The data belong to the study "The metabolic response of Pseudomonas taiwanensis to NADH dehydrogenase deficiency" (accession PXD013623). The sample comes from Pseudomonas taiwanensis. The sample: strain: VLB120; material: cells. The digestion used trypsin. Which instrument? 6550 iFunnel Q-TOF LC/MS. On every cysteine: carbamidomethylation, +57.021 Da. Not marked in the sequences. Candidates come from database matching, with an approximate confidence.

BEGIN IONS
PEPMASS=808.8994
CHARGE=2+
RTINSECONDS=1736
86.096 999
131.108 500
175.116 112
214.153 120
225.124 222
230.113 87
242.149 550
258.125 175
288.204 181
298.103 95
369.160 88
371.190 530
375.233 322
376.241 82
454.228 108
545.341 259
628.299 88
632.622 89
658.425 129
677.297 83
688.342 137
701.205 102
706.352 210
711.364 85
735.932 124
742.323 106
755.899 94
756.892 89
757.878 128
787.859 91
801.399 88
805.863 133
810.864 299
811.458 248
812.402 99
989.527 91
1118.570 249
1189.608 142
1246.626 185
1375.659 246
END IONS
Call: LQEGAESDELAVSLR
Posterior probability: 0.99
Could also be: nothing close
Formula: C67H113N19O27
Intensity explained: 59%
Cleavages seen: 10 of 14
Organism: Pseudomonas taiwanensis
Observed mass: 1615.784 Da
Residues whose order the peaks leave open: L1-Q2, S7-E9, A11-V12
What each peak is: 175.116 -> y1; 288.204 -> y2; 375.233 -> y3; 545.341 -> y5; 658.425 -> y6; 989.527 -> y9; 1118.570 -> y10; 1189.608 -> y11; 1246.626 -> y12; 1375.659 -> y13; 688.342 -> y13++; 242.149 -> b2; 371.190 -> b3; 628.299 -> b6; 225.124 -> b2-NH3; 214.153 -> a2; 86.096 -> imm L/I